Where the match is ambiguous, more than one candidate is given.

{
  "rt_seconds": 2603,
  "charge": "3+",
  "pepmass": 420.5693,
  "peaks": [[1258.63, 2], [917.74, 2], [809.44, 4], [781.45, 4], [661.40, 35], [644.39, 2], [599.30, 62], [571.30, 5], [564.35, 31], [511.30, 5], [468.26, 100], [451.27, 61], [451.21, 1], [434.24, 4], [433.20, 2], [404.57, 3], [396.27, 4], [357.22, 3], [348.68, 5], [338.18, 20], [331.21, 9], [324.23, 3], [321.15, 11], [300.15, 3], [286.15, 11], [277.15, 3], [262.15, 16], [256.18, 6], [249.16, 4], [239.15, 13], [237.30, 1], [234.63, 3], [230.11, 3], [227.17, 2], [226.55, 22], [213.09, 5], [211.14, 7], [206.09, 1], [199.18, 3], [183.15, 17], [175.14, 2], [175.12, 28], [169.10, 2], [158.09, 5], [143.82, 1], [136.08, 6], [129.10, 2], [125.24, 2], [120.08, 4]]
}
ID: VRPDMPIIYR
Estimated probability: 0.99
Explained intensity: 84%; Backbone bonds with an ion: 7 of 9; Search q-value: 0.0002; Protein: Uncharacterized protein (FOMPIDRAFT_161733, S8FP49); Location: 388-397; Measured neutral mass: 1258.686 Da; Order not shown by the fragments: V1-R2, P3-D4
Fragment ions:
468.26: b(4)
599.30: b(5)
451.27: y(3)
661.40: y(5)
564.35: y(4)
175.12: y(1)
338.18: y(2)
183.15: int PI-CO
239.15: b(2)-NH3
321.15: y(2)-NH3
331.21: y(5) 2+
211.14: int PI
136.08: imm(Y)
256.18: b(2)
571.30: a(5)
348.68: b(6) 2+
213.09: int PD
158.09: y(1)-NH3
809.44: b(7)
249.16: int IY-CO
434.24: y(3)-NH3
120.08: b(2)-NH3 2+
234.63: b(4) 2+
324.23: int PII
199.18: int II-CO
300.15: b(5) 2+
277.15: int IY
227.17: int II

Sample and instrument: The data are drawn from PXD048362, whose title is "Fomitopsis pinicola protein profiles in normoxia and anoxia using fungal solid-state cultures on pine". The sample was prepared from Fomitopsis pinicola. Enzyme: trypsin. Measurements were performed with Orbitrap Exploris 480 as the instrument.